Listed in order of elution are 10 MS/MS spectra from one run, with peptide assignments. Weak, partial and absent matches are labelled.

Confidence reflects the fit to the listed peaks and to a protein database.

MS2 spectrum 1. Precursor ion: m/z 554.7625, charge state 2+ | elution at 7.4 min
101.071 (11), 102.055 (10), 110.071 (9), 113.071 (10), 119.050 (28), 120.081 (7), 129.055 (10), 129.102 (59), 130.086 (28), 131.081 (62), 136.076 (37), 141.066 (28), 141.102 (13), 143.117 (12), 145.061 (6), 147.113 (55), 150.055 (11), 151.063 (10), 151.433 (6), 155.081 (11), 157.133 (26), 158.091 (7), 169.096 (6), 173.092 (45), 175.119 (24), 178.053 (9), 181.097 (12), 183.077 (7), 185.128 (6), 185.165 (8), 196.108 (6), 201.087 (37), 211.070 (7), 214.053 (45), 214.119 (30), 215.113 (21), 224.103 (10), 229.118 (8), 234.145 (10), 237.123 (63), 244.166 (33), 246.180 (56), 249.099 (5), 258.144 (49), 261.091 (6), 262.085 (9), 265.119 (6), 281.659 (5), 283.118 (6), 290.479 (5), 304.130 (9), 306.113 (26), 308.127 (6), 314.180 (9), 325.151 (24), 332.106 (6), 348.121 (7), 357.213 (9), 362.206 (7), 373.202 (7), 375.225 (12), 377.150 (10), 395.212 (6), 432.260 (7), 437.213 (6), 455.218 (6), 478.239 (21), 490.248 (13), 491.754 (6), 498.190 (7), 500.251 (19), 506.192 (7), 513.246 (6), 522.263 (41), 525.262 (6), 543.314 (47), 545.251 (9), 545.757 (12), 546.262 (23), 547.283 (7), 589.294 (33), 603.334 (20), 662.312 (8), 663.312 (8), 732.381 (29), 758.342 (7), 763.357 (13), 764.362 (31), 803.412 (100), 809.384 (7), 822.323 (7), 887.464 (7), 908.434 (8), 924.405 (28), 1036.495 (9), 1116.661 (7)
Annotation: 147.113 [y1]; 246.180 [y2]; 375.225 [y3]; 490.248 [y4]; 603.334 [y5]; 732.381 [y6]; 803.412 [y7]; 306.113 [b2]; 377.150 [b3]; 506.192 [b4]; 129.102 [y1-H2O]; 130.086 [y1-NH3]; 357.213 [y3-H2O]; 131.081 [a1]; 545.757 [p-H2O++]; 348.121 [int. M[Oxidation]AE]; 102.055 [imm E]
Match: [Carbamidomethyl]-TM[Oxidation]AEIDEVK
Confidence: 0.85
Alternative assignments: anything else (confidence 0.15)

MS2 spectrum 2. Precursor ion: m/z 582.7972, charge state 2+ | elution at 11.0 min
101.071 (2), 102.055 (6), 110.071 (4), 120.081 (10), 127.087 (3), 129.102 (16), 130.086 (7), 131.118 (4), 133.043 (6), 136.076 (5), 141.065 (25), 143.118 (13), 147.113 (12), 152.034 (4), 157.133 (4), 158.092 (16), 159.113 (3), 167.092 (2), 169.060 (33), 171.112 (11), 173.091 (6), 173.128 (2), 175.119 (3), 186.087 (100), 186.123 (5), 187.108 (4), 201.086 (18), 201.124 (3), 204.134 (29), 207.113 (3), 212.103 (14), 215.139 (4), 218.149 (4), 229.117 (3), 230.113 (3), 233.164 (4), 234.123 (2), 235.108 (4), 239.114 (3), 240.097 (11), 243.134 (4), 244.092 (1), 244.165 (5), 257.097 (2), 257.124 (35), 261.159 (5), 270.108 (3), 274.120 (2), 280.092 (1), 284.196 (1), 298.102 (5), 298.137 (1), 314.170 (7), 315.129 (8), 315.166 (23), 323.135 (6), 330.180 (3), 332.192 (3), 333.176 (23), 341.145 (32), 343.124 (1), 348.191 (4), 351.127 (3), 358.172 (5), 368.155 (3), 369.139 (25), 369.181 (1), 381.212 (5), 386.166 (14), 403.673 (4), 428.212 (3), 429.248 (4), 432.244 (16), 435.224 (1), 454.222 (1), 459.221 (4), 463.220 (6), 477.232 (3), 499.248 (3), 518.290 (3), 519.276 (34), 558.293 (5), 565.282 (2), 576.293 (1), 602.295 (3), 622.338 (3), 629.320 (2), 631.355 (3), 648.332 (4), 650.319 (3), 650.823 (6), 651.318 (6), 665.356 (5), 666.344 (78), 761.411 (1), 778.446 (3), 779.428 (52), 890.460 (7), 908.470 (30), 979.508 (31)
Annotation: 147.113 [y1]; 204.134 [y2]; 333.176 [y3]; 432.244 [y4]; 519.276 [y5]; 666.344 [y6]; 779.428 [y7]; 908.470 [y8]; 979.508 [y9]; 186.087 [b2]; 257.124 [b3]; 386.166 [b4]; 499.248 [b5]; 129.102 [y1-H2O]; 130.086 [y1-NH3]; 186.123 [y2-H2O]; 187.108 [y2-NH3]; 315.166 [y3-H2O]; 648.332 [y6-H2O]; 761.411 [y7-H2O]; 381.212 [y7-H2O++]; 890.460 [y8-H2O]; 169.060 [b2-NH3]; 239.114 [b3-H2O]; 240.097 [b3-NH3]; 368.155 [b4-H2O]; 369.139 [b4-NH3]; 158.092 [a2]; 358.172 [a4]; 173.091 [int. AE-CO]; 201.086 [int. AE]; 201.124 [int. VQ[Deamidated]-CO]; 207.113 [int. FS-CO]; 215.139 [int. EI-CO]; 229.117 [int. VQ[Deamidated]]; 233.164 [int. IF-CO]; 235.108 [int. FS]; 243.134 [int. EI]; 261.159 [int. IF]; 314.170 [int. AEI]; 315.129 [int. NAE]; 330.180 [int. IFS-H2O]; 348.191 [int. IFS]; 428.212 [int. NAEI]; 463.220 [int. FSVQ[Deamidated]]; 477.232 [int. EIFS]; 102.055 [imm E]; 120.081 [imm F]
Match: ANAEIFSVQ[Deamidated]GK
Confidence: 0.99

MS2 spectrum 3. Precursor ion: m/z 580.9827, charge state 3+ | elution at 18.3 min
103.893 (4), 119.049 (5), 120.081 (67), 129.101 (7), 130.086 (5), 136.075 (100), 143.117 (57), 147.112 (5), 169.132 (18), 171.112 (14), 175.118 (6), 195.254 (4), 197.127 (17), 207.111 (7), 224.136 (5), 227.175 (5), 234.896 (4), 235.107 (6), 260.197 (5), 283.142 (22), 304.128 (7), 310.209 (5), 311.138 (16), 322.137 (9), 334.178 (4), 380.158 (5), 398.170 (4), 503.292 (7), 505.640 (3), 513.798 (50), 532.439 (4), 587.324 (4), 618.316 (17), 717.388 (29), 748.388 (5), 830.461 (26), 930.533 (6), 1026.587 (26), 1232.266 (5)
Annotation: 147.112 [y1]; 503.292 [y4]; 618.316 [y5]; 717.388 [y6]; 830.461 [y7]; 1026.587 [y9]; 513.798 [y9++]; 587.324 [y10++]; 171.112 [b2]; 334.178 [b3]; 129.101 [y1-H2O]; 130.086 [y1-NH3]; 143.117 [a2]; 169.132 [int. PV-CO]; 197.127 [int. PV]; 207.111 [int. FS-CO]; 235.107 [int. FS]; 283.142 [int. YF-CO]; 310.209 [int. PVI]; 311.138 [int. YF]; 380.158 [int. YFS-H2O]; 398.170 [int. YFS]; 120.081 [imm F]; 136.075 [imm Y]
Match: GLYFSFPVIVDNK[Carbamidomethyl]GK
Confidence: 0.60
Alternative assignments: GLYFSFPVIVD[Carbamidomethyl]NKGK (confidence 0.10); anything else (confidence 0.30)

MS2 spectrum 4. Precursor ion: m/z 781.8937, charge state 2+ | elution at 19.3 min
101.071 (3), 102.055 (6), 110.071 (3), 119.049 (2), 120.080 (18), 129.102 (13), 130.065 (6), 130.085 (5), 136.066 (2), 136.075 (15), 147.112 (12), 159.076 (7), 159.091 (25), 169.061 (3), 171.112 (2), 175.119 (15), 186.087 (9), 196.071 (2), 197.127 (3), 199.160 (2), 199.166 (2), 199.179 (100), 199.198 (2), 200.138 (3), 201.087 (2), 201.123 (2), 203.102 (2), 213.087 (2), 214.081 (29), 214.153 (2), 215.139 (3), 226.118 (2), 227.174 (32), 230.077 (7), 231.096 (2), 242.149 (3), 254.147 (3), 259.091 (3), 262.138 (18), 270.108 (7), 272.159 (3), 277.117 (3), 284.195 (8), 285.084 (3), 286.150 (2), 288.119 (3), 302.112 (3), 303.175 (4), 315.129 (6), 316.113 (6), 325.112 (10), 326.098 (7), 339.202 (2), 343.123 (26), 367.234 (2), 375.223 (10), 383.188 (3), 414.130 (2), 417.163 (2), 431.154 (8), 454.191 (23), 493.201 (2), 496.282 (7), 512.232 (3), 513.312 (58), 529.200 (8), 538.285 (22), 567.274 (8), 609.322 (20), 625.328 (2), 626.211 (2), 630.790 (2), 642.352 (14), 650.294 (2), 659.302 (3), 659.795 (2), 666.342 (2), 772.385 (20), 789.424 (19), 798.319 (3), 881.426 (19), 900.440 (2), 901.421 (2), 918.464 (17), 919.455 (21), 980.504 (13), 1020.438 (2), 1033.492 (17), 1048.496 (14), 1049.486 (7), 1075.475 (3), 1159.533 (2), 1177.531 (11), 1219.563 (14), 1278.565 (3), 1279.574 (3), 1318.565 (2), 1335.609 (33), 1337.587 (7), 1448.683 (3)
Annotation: 147.112 [y1]; 262.138 [y2]; 375.223 [y3]; 538.285 [y4]; 609.322 [y5]; 772.385 [y6]; 919.455 [y7]; 1048.496 [y8]; 1177.531 [y9]; 1278.565 [y10]; 1335.609 [y11]; 1448.683 [y12]; 227.174 [b2]; 284.195 [b3]; 129.102 [y1-H2O]; 130.085 [y1-NH3]; 1159.533 [y9-H2O]; 630.790 [y10-H2O++]; 1318.565 [y11-NH3]; 659.302 [y11-H2O++]; 659.795 [y11-NH3++]; 367.234 [b4-H2O]; 496.282 [b5-H2O]; 199.179 [a2]; 159.076 [int. GT]; 171.112 [int. LG]; 203.102 [int. TE-CO]; 213.087 [int. TE-H2O]; 231.096 [int. TE]; 254.147 [int. LGT-H2O]; 259.091 [int. EE]; 270.108 [int. GTE-H2O]; 272.159 [int. LGT]; 277.117 [int. EF]; 288.119 [int. GTE]; 417.163 [int. GTEE]; 102.055 [imm E]; 120.080 [imm F]; 136.075 [imm Y]; 1279.574 [y10 isotope]
Match: ILGTEEFYAYLDK isolated at M+1
Confidence: 0.99

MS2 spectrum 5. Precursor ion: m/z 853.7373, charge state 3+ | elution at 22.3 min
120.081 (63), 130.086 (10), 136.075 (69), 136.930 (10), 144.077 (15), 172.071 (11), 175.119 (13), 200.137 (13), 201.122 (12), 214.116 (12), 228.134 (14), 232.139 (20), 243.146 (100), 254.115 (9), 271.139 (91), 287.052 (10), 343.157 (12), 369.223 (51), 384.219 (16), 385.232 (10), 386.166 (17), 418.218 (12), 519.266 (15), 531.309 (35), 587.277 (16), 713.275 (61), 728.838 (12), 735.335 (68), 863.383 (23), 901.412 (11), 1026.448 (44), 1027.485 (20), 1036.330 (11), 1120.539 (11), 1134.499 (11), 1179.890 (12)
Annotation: 175.119 [y1]; 232.139 [y2]; 418.218 [y3]; 519.266 [y4]; 735.335 [y6]; 863.383 [y7]; 1026.448 [y8]; 343.157 [b3]; 201.122 [a2]; 136.075 [imm Y]
Match: LDNLYQTIALEEEYQSETWGR isolated at M+1
Confidence: 0.75
Alternative assignments: LDNLYQ[Deamidated]TIALEEEYQSETWGR (confidence 0.10); LDN[Deamidated]LYQTIALEEEYQSETWGR (confidence 0.05)

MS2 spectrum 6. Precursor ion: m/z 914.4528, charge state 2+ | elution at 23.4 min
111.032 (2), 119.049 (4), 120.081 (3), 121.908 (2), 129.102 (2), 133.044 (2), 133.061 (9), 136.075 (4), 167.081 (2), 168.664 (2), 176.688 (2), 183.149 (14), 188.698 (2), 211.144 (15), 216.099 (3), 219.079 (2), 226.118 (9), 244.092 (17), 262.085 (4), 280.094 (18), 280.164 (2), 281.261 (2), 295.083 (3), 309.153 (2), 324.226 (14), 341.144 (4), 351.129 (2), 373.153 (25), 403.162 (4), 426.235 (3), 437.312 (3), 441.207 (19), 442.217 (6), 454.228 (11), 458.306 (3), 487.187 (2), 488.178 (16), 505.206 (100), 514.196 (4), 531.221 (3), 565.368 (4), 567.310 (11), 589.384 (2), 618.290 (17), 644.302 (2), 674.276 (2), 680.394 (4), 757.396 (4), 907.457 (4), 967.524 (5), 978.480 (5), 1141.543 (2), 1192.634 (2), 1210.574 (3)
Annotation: 133.061 [y1]; 280.094 [y2]; 351.129 [y3]; 505.206 [y5]; 618.290 [y6]; 244.092 [b2]; 341.144 [b3]; 454.228 [b4]; 567.310 [b5]; 680.394 [b6]; 262.085 [y2-H2O]; 441.207 [y5-CH4SO]; 488.178 [y5-NH3]; 216.099 [a2]; 426.235 [a4]; 183.149 [int. PI-CO]; 211.144 [int. PI]; 219.079 [int. AM[Oxidation]]; 226.118 [int. QP]; 324.226 [int. PII]; 373.153 [int. PGAM[Oxidation]]; 403.162 [int. C[Carbamidomethyl]LE]; 437.312 [int. PIIL]; 531.221 [int. QC[Carbamidomethyl]LE]; 565.368 [int. PIILQ]; 133.044 [imm C(cam)]
Match: DQPIILQC[Carbamidomethyl]LELPGAM[Oxidation]N
Confidence: 0.99

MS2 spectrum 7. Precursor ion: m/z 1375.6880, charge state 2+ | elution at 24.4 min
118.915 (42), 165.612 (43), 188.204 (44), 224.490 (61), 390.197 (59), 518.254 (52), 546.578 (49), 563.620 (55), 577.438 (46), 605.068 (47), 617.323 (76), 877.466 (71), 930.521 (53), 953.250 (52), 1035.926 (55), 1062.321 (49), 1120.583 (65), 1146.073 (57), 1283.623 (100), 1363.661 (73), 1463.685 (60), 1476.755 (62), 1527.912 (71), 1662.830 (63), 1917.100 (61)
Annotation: 390.197 [y4]; 518.254 [y5]; 617.323 [y6]; 877.466 [y8]; 1120.583 [y11]; 1363.661 [y13]; 1476.755 [y14]; 1662.830 [y15]; 1283.623 [y24++]
Match: LAPAGSYNTNVWLQN[Deamidated]AATFLVQGGEK
Confidence: 0.75
Alternative assignments: LAPAGSYNTNVWLQ[Deamidated]NAATFLVQGGEK (confidence 0.15)

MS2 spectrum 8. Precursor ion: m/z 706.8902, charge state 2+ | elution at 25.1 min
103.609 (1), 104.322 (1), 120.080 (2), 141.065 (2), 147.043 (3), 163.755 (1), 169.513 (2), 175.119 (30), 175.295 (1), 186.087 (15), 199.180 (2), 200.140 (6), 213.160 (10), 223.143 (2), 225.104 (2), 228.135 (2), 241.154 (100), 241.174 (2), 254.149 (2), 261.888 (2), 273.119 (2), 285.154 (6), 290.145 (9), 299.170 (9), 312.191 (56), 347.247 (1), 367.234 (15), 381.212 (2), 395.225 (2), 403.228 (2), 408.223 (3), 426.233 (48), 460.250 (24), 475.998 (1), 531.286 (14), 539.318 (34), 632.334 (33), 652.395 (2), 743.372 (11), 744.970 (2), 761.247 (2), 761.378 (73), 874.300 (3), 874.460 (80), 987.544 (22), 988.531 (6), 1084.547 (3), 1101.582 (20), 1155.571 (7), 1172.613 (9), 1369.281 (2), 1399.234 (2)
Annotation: 175.119 [y1]; 290.145 [y2]; 403.228 [y3]; 460.250 [y4]; 531.286 [y5]; 632.334 [y6]; 761.378 [y7]; 874.460 [y8]; 987.544 [y9]; 1101.582 [y10]; 1172.613 [y11]; 241.154 [b2]; 312.191 [b3]; 426.233 [b4]; 539.318 [b5]; 652.395 [b6]; 273.119 [y2-NH3]; 743.372 [y7-H2O]; 223.143 [b2-H2O]; 408.223 [b4-H2O]; 213.160 [a2]; 186.087 [int. AN]; 200.140 [int. NL-CO]; 228.135 [int. NL]; 285.154 [int. VAN]; 299.170 [int. ANL]
Match: [Formyl]-LVANLIETAGIDR
Confidence: 0.90

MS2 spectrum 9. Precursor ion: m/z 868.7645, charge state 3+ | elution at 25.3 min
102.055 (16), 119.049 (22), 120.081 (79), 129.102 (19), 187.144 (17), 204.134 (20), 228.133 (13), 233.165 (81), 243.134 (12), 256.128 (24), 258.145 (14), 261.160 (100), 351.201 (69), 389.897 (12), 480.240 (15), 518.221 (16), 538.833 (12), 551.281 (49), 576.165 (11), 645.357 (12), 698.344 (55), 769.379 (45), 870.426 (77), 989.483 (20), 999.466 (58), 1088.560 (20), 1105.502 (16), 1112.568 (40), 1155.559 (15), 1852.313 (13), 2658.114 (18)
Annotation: 204.134 [y2]; 351.201 [y3]; 480.240 [y4]; 551.281 [y5]; 698.344 [y6]; 769.379 [y7]; 870.426 [y8]; 999.466 [y9]; 1112.568 [y10]; 261.160 [b2]; 645.357 [b6]; 989.483 [b9]; 1088.560 [b10]; 129.102 [y1-H2O]; 233.165 [a2]; 243.134 [int. LE]; 102.055 [imm E]; 120.081 [imm F]
Match: IFVGN[Deamidated]LTENVESSTLETAFAEFGK
Confidence: 0.85
Alternative assignments: IFVGNLTEN[Deamidated]VESSTLETAFAEFGK (confidence 0.05)

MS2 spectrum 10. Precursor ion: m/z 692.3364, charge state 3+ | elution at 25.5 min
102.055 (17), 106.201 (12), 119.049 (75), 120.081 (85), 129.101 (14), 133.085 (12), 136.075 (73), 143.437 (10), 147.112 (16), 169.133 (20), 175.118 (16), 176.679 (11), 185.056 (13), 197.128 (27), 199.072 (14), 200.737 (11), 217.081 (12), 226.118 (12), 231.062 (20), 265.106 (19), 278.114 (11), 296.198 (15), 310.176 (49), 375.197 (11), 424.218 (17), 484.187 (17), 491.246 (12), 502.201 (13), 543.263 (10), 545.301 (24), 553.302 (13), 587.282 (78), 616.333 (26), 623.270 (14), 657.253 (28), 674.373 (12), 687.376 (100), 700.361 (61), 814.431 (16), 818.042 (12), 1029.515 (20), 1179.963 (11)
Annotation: 147.112 [y1]; 310.176 [y2]; 424.218 [y3]; 587.282 [y4]; 700.361 [y5]; 1029.515 [y8]; 231.062 [b2]; 129.101 [y1-H2O]; 623.270 [b6-NH3]; 296.198 [int. PVV]; 102.055 [imm E]; 136.075 [imm Y]
Match: DDNPVVYLESELLYNYK isolated at M+1
Confidence: 0.50
Alternative assignments: DDN[Deamidated]PVVYLESELLYNYK (confidence 0.35)

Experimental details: Organisms in this study: Dictyostelium discoideum and Salmonella enterica subsp. enterica serovar Typhimurium str. 14028S. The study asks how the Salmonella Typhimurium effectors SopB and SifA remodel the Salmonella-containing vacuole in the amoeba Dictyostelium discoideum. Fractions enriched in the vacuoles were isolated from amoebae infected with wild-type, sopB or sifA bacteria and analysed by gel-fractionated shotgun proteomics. Sample details: fraction: gel slice 7. Digest: trypsin. Spectra were recorded on Q Exactive using HCD fragmentation.